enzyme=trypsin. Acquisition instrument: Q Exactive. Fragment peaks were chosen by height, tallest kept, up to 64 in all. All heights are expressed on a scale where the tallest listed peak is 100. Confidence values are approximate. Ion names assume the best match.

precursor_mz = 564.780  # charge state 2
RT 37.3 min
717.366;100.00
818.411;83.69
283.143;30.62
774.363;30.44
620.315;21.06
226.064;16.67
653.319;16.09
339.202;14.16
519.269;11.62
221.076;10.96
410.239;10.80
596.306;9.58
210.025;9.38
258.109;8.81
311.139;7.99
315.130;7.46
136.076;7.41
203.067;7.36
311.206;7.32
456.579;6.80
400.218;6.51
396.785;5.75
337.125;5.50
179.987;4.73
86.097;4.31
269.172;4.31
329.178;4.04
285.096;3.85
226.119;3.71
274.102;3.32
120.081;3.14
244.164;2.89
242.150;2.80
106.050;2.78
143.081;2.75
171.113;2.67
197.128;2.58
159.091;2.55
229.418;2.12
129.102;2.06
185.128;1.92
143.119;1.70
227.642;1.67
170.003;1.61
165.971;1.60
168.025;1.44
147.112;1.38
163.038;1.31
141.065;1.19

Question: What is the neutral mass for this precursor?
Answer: In daltons, 1127.545, from (m/z − 1.00728) × 2.

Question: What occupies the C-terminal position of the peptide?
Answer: It is arginine (R).

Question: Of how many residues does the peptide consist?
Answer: A total of 9 residues.

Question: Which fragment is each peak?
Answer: {"519.269": "y4+", "620.315": "y5+ +T", "717.366": "y6+ +P", "818.411": "y7+ +T", "311.139": "b2+ +FY", "283.143": "a2+", "86.097": "imm L/I", "120.081": "imm F", "136.076": "imm Y"}

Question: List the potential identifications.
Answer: {"FYTPTIC[Carbamidomethyl]AR": 0.95}